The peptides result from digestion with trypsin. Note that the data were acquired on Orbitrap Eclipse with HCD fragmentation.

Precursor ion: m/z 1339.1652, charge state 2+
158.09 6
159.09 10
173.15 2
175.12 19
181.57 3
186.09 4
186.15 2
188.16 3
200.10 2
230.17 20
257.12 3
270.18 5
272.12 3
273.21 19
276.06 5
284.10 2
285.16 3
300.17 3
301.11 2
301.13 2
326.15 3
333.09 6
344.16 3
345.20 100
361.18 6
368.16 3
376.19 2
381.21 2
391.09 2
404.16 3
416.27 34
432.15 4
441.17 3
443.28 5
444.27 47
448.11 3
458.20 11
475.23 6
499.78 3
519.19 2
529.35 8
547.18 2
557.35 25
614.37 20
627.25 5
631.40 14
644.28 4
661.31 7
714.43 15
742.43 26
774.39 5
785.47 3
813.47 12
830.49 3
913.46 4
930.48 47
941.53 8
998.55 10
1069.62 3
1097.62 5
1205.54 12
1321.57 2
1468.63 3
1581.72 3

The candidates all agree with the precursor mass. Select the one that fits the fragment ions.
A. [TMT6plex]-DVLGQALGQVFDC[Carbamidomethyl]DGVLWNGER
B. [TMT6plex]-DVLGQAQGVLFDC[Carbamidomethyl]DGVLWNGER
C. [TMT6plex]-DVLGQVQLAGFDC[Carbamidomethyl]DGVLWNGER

B, namely [TMT6plex]-DVLGQAQGVLFDC[Carbamidomethyl]DGVLWNGER. How many b and y ions does each candidate match? 13 for A, 16 for B and 12 for C.

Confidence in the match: confident, 99%
Fragment annotation:
175.12: y1
361.18: y3
475.23: y4
661.31: y5
774.39: y6
930.48: y8
1205.54: y10
345.20: b1
444.27: b2
557.35: b3
614.37: b4
742.43: b5
813.47: b6
941.53: b7
998.55: b8
1097.62: b9
158.09: y1-NH3
344.16: y3-NH3
458.20: y4-NH3
644.28: y5-NH3
913.46: y8-NH3
416.27: a2
529.35: a3
714.43: a5
785.47: a6
1069.62: a9
186.09: internal GQ
200.10: internal QA
257.12: internal GQA
270.18: internal VLG
272.12: internal DGV
276.06: internal DC[Carbamidomethyl]
285.16: internal QGV
300.17: internal LW
301.11: internal NGE
301.13: internal WN
333.09: internal C[Carbamidomethyl]DG
376.19: internal LFD
391.09: internal DC[Carbamidomethyl]D
432.15: internal C[Carbamidomethyl]DGV
448.11: internal DC[Carbamidomethyl]DG
159.09: Imm-W
230.17: tag ion